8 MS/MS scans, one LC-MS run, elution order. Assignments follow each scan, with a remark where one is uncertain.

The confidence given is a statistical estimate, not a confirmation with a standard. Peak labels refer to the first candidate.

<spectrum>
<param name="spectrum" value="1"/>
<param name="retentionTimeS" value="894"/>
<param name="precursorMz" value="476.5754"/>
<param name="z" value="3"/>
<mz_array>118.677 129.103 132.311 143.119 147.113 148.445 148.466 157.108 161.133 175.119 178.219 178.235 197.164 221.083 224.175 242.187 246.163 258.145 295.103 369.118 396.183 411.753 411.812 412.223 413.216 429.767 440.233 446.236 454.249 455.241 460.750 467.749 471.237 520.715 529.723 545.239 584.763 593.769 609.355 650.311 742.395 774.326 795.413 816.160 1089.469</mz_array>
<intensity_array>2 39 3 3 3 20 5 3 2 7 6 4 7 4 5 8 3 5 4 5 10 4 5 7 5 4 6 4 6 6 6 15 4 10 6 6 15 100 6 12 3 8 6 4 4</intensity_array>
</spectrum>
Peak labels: 593.769 y10²⁺; 129.103 y1-H2O; 584.763 y10-H2O²⁺; 650.311 y11²⁺; 396.183 y10³⁺; 242.187 b2; 545.239 y9²⁺; 413.216 y3; 224.175 b2-H2O; 258.145 y2-H2O; 1089.469 y9; 147.113 y1
Candidate sequences:
#1 KLPGSTC(cam)RDHEK | fairly confident
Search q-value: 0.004 | Residues the ladder does not order: G4-D9, H10-E11

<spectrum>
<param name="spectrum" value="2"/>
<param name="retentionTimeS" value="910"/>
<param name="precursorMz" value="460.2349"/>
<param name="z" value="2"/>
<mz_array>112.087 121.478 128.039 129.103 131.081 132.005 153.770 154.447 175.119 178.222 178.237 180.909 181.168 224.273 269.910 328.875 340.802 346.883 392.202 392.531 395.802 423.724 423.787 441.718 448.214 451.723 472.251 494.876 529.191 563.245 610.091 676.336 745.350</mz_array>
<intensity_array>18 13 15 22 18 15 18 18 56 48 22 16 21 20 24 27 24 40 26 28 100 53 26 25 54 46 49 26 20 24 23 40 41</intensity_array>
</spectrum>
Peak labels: 175.119 y1; 448.214 y4; 472.251 b4; 451.723 precursor-NH3²⁺; 745.350 b7; 676.336 y6; 563.245 y5; 112.087 R-NH3 immonium
Candidate sequences:
#1 SRLDGSER | leaning

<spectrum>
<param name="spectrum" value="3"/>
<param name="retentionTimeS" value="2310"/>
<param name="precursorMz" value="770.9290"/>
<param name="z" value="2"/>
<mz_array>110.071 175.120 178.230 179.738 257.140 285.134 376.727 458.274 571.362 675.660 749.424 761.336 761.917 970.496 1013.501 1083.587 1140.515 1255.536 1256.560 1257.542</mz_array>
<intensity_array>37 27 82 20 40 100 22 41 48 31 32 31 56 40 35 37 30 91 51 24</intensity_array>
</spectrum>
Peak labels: 571.362 b5; 458.274 b4; 970.496 y9; 1083.587 y10; 175.120 y1
Candidate sequences:
#1 RTTVLQSIPPSADR | tentative

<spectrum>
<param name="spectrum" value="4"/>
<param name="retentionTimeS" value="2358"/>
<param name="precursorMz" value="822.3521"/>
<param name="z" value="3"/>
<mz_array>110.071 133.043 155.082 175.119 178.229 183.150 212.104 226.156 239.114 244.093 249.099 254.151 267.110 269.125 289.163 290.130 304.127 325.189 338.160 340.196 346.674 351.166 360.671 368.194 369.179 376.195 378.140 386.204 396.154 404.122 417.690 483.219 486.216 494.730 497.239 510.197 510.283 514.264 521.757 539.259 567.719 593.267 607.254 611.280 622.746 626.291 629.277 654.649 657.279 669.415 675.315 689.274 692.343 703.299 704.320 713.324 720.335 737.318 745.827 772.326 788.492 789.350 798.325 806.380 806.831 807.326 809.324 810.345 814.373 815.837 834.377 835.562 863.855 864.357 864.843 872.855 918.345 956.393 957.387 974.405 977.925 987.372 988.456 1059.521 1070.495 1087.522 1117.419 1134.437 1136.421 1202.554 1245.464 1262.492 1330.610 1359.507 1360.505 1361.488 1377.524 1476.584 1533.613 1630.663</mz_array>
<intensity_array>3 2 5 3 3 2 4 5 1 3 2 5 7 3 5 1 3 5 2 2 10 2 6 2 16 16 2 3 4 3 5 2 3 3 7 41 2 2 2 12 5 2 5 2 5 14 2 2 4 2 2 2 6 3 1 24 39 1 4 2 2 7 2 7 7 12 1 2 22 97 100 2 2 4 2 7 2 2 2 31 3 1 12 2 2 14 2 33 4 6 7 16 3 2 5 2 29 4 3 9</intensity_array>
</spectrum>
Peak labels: 834.377 b7; 815.837 y14²⁺; 510.197 b4; 720.335 b6; 1134.437 y9; 974.405 y8; 1377.524 y11; 713.324 y6; 814.373 y7; 376.195 y3; 369.179 int PGVD; 1262.492 y10; 626.291 y5; 1087.522 b10; 807.326 y14-NH3²⁺; 988.456 b9; 539.259 y4; 1630.663 y14; 267.110 b2; 872.855 y15²⁺; 806.380 a7; 1245.464 y10-NH3; 806.831 y14-H2O²⁺; 497.239 int PGVDQ; 1202.554 b11; 692.343 a6; 360.671 b6²⁺; 155.082 int PG; 325.189 int NPI; 567.719 y9²⁺; 254.151 int PGV; 607.254 b5; 622.746 y10-H2O²⁺; 417.690 b7²⁺; 289.163 y2; 1360.505 y11-NH3; 396.154 b3; 212.104 int NP; 745.827 b13²⁺; 864.357 y15-H2O²⁺ isotope; 1476.584 y12; 244.093 int EN; 486.216 b9-NH3²⁺; 175.119 y1; 269.125 int NPG; 304.127 b5²⁺; 1533.613 y13; 1330.610 b12; 110.071 H immonium; 977.925 y17²⁺; 494.730 b9²⁺; 378.140 b3-H2O; 1070.495 b10-NH3; 1059.521 a10; 593.267 b11-NH3²⁺; 1117.419 y9-NH3; 863.855 y15-H2O²⁺; 1359.507 y11-H2O; 133.043 C(cam) immonium; 368.194 int NPGV; 956.393 y8-H2O; 249.099 b2-H2O; 239.114 a2
Candidate sequences:
#1 HEENPINPGVDQC(cam)C(cam)TSSYSNR picked at isotope +1 | fairly confident
Residues the ladder does not order: H1-E2

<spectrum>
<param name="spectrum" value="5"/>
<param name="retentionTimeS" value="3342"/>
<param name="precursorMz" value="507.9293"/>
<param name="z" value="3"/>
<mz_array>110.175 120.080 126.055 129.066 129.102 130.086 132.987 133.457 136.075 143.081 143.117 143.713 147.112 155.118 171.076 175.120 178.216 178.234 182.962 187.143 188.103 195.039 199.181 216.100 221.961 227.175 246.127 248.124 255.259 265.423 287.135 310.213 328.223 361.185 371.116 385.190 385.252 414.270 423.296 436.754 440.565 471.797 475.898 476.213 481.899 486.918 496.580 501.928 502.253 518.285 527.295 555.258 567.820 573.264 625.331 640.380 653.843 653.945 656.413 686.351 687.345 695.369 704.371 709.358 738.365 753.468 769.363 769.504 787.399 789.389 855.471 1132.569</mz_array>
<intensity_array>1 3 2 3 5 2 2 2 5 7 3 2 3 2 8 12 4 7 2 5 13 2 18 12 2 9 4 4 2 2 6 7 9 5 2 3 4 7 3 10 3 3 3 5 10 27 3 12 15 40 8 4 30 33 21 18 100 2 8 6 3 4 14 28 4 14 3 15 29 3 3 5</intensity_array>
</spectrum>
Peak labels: 653.843 y11²⁺; 518.285 y8²⁺; 567.820 y9²⁺; 625.331 y10²⁺; 502.253 precursor-NH3³⁺; 704.371 y12²⁺; 188.103 a2; 501.928 precursor-H2O³⁺; 216.100 b2; 175.120 y1; 436.754 y7²⁺; 136.075 Y immonium; 695.369 y12-H2O²⁺; 855.471 y7-NH3; 371.116 b4-NH3
Candidate sequences:
#1 NTGDVYALERLDR | confident
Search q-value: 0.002 | Residues the ladder does not order: A7-D12

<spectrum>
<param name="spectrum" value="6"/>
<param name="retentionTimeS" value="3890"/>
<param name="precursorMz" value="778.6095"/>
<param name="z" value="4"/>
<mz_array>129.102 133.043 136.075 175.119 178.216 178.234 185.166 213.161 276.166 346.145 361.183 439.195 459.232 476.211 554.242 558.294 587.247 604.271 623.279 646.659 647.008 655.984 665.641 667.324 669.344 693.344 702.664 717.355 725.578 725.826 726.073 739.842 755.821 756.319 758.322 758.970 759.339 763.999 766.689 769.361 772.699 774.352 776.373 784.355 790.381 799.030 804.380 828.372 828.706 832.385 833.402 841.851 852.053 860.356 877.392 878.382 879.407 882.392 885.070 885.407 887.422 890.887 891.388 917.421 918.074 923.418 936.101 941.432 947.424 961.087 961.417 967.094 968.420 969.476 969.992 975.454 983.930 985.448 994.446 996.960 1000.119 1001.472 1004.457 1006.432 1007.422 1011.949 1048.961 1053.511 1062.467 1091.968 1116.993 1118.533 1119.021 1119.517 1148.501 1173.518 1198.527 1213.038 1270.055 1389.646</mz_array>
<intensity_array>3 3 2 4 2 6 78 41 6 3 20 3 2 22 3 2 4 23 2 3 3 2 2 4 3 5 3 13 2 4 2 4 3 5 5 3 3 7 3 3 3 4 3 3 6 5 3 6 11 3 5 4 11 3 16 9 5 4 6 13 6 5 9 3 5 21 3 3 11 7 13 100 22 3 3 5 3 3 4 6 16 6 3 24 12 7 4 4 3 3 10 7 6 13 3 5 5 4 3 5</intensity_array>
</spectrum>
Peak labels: 967.094 y24³⁺; 185.166 a2; 213.161 b2; 1006.432 y8; 604.271 y5; 476.211 y4; 923.418 y23³⁺; 361.183 y3; 1000.119 y25³⁺; 877.392 y7; 717.355 y6; 885.407 y22³⁺ isotope; 1119.517 y9; 852.053 y21³⁺; 947.424 b16²⁺; 828.706 y20³⁺ isotope; 1116.993 y18²⁺; 885.070 y22³⁺; 828.372 y20³⁺; 996.960 b17²⁺; 1389.646 y12; 1173.518 y19²⁺; 879.407 b22³⁺; 799.030 b20³⁺; 774.352 precursor-NH3⁴⁺; 175.119 y1; 587.247 y5-NH3; 1053.511 b18²⁺; 346.145 int VMD; 439.195 y7²⁺; 983.930 y16²⁺; 702.664 b18³⁺; 133.043 C(cam) immonium; 860.356 y7-NH3; 459.232 b4; 558.294 b5
Candidate sequences:
#1 LVMDVAHIHEEC(cam)C(cam)KGNVLEC(cam)LQDGER | confident
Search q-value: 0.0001 | Residues the ladder does not order: H9-E10, E11-K14, G15-N16, G24-E25

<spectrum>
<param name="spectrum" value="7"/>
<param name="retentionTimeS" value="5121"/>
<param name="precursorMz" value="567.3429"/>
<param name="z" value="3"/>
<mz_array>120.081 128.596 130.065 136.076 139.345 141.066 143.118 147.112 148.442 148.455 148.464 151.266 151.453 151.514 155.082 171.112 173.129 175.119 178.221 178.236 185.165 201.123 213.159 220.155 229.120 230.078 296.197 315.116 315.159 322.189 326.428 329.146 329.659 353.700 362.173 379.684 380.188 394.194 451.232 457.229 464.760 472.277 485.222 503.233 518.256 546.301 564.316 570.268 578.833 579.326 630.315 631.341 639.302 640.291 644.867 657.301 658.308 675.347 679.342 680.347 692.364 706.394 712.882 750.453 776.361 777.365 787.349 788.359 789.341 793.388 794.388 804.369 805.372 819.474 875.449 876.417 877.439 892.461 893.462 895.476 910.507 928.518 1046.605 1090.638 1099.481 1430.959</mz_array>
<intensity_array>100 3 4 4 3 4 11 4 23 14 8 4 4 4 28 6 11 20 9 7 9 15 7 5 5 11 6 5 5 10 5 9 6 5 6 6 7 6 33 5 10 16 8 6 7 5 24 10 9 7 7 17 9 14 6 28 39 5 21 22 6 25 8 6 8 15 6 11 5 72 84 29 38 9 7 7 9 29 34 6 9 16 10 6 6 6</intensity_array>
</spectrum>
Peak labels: 706.394 y6; 472.277 y4; 201.123 b2; 173.129 a2; 1046.605 y9; 578.833 y10-H2O²⁺; 819.474 y7; 579.326 y10-NH3²⁺; 750.453 y13²⁺; 296.197 b3-H2O; 353.700 y6²⁺; 147.112 y1
Candidate sequences:
#1 ISIVLQNILPHPEVK | tentative

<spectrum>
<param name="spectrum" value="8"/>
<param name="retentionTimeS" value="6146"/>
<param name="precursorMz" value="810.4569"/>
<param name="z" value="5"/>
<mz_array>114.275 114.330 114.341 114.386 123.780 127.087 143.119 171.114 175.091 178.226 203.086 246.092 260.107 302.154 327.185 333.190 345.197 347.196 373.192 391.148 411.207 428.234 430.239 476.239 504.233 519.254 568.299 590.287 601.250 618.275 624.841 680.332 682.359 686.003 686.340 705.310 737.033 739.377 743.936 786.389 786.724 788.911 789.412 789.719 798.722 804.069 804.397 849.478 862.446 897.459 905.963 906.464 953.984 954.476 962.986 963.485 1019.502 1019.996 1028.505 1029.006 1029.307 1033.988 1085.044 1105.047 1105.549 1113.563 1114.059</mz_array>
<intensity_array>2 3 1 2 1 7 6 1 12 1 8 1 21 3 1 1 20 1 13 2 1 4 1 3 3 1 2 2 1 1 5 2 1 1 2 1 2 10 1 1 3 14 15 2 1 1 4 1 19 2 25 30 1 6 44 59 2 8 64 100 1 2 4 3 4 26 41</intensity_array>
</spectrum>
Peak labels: -
Candidate sequences: unassigned
Some peaks fit a peptide that may have been co-isolated: AMGIMNSFVNDIFERIAGEASR, 3+, precursor 810.07. Ions: 203.086 b2; 260.107 b3; 333.190 y3; 373.192 b4; 504.233 b5; 519.254 y5; 590.287 y6; 618.275 b6; 705.310 b7

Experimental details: The proteins were cleaved with trypsin. Instrument: Orbitrap Fusion Lumos; fragmentation: HCD.